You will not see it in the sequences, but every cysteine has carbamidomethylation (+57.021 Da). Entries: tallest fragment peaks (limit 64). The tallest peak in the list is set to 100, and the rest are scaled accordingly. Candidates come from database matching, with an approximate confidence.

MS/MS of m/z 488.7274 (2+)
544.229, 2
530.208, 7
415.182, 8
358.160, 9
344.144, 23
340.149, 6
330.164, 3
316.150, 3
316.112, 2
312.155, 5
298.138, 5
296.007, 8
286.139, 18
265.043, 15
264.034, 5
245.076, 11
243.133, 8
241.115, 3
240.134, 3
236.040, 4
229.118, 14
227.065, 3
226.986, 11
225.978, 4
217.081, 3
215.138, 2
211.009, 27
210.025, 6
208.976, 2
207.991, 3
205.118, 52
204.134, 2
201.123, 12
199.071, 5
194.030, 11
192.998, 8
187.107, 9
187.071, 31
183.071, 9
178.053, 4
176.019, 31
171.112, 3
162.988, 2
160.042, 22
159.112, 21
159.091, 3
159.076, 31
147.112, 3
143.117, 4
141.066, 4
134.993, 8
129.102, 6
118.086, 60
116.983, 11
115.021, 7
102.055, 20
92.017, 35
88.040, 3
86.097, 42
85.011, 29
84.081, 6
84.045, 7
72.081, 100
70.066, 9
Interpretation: DAVEDLESV (prob. 99%)
PTMs: none
Formula: C40H65N9O19
Calculated mass: 975.4397 Da
Backbone bonds with an ion: 6 of 8
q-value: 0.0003
From protein: Dermcidin (DCD, P81605)
Location: 86-94
Organism: Homo sapiens
Precursor neutral mass: 975.440 Da
Termini: one end was not made by the enzyme
Stretches of unproven order: D1-A2, L6-E7
Matched peaks: 72.081: imm V, 118.086: y(1), 205.118: y(2), 86.097: imm L/I, 187.071: b(2), 159.076: a(2), 344.144: internal VED, 102.055: imm E, 286.139: b(3), 229.118: internal VE, 201.123: internal VE-CO, 245.076: internal ED, 358.160: internal EDL, 187.107: y(2)-H2O, 415.182: b(4), 243.133: internal LE, 530.208: b(5), 84.045: imm E-H2O, 340.149: internal EDL-H2O, 312.155: internal LES-H2O, 199.071: internal ES-H2O, 143.117: internal AV-CO, 88.040: a(1), 316.150: y(3)-H2O, 330.164: internal LES, 227.065: internal ED-H2O, 171.112: internal AV, 217.081: internal ES, 215.138: internal LE-CO

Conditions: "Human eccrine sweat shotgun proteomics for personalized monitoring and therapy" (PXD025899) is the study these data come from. Derived from Homo sapiens. Sample details: material: eccrine sweat; clinical group: healthy. The proteins were cleaved with trypsin. The experiment used Q Exactive Plus as its mass spectrometer. Fragments with a clear isotope pattern were recalculated as singly charged ions.